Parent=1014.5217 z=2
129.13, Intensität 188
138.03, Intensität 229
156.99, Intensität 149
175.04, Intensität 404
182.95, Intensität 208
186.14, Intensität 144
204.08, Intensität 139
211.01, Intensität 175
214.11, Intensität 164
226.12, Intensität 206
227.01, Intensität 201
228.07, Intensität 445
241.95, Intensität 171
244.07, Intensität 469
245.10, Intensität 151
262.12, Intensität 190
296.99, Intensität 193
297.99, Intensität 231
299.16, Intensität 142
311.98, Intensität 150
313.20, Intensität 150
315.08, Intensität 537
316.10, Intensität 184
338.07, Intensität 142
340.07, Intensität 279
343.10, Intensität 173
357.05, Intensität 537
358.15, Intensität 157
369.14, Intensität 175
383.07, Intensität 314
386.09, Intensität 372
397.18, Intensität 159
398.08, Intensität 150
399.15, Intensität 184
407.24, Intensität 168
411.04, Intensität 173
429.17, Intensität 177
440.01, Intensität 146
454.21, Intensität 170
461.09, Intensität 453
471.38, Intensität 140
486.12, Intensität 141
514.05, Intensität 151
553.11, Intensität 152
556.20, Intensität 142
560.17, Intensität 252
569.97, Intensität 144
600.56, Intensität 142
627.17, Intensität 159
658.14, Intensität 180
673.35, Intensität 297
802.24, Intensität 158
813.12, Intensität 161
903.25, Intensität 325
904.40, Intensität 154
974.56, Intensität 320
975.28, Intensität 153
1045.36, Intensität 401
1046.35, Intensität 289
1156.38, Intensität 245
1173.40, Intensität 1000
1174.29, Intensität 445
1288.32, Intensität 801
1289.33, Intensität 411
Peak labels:
- 175.04: y1
- 262.12: y2
- 461.09: y4
- 560.17: y5
- 673.35: y6
- 802.24: y7
- 903.25: y8
- 974.56: y9
- 1045.36: y10
- 1173.40: y11
- 1288.32: y12
- 228.07: b2
- 357.05: b3
- 569.97: b6
- 627.17: b7
- 156.99: y1-18
- 315.08: y3-18
- 1156.38: y11-17
- 211.01: b2-17
- 340.07: b3-17
- 411.04: b4-17
- 553.11: b6-17
- 358.15: b3 M+1
- 904.40: y8 M+1
- 1046.35: y10 M+1
- 1174.29: y11 M+1
- 1289.33: y12 M+1
Peptide matches:
1. LNEAAAGLN(+0.98)QAATELVQASR [speculative, 35%]
Neutral mass: 2027.029 Da

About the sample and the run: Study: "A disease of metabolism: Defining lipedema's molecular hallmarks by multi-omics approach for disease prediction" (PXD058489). Sample origin: Homo sapiens. Recorded for this sample: run type: fraction series; material: subcutaneous adipose tissue; fraction: gel slice 1. Peptides were produced with trypsin as the protease. Note that the instrument was Orbitrap Fusion Lumos. Expect fragment mass errors of up to 0.5 m/z.